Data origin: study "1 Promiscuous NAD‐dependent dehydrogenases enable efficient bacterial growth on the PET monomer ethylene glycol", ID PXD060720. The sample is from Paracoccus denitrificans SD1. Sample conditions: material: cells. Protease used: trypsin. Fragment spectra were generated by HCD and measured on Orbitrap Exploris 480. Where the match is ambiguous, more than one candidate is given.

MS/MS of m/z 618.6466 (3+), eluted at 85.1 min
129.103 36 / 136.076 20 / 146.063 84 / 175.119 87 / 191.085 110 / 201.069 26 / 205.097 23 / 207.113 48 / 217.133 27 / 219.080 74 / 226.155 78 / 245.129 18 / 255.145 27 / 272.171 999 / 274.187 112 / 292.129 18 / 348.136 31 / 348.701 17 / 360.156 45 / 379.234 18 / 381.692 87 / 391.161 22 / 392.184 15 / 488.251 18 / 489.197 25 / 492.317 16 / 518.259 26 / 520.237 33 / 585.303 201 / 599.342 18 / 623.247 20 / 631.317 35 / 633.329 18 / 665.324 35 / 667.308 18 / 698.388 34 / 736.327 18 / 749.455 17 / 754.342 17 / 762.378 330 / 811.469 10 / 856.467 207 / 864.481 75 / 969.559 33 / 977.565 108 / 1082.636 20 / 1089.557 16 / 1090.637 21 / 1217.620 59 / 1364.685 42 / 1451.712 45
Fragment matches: Imm-Y = 136.08, y1 = 175.12, a2 = 191.09, b2-H2O = 201.07, int FG = 205.10, int PF-CO = 217.13, b2 = 219.08, int PK = 226.16, int PF = 245.13, y2-NH3 = 255.15, y2 = 272.17, int SFG = 292.13, b3-H2O = 348.14, int PFD = 360.16, int FGAD = 391.16, int DYL = 392.18, int KPFD = 488.25, int PKPFD = 585.30, y5 = 631.32, y7 = 856.47, y8 = 969.56, y9 = 1082.64
Potential peptides:
1. MSFGADYLIPKPFDPR, 90%
Mods: none; Formula: C87H128N20O23S; Calculated mass: 1852.9182 Da; Error: -0.1 ppm; Intensity explained: 60%; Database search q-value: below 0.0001; Observed mass: 1852.918 Da; Order taken from the database: M1-S2, F3-Y7, P10-K11, P12-D14